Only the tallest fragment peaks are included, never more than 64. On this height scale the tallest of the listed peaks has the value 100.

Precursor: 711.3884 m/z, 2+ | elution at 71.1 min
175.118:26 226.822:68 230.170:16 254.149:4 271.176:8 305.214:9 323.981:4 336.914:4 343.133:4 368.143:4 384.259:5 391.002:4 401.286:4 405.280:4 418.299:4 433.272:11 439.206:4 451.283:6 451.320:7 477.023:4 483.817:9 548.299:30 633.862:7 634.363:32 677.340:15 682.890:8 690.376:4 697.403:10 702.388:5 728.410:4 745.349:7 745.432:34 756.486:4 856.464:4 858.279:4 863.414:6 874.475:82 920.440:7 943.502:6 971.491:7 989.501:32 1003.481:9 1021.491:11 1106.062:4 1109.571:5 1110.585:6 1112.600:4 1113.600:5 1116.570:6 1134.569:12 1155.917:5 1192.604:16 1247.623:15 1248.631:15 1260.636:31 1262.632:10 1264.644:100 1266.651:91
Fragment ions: 175.118 -> y1 | 401.286 -> y3 | 745.432 -> y6 | 874.475 -> y7 | 989.501 -> y8 | 433.272 -> b1 | 548.299 -> b2 | 677.340 -> b3 | 863.414 -> b4 | 920.440 -> b5 | 1021.491 -> b6 | 1134.569 -> b7 | 271.176 -> y2-17 | 384.259 -> y3-17 | 728.410 -> y6-17 | 856.464 -> y7-18 | 971.491 -> y8-18 | 1003.481 -> b6-18 | 1116.570 -> b7-18 | 405.280 -> a1 | 702.388 -> p-18^2+ | 305.214 -> intact tag
Candidate sequences:
1. (tmtpro)-QN(deam)EWGTLLR, 99%
Modified residues: a TMTpro tag on the N-terminus and deamidation on N2
Molecular formula: C57[13C]7H101N15[15N]2O19
Theoretical neutral mass: 1420.7635 Da
Mass error: -0.9 ppm
Cleavages seen: 8 of 8
Neutral mass: 1420.762 Da

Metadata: Digestion of the proteins employed trypsin. These spectra were measured on Orbitrap Fusion Lumos.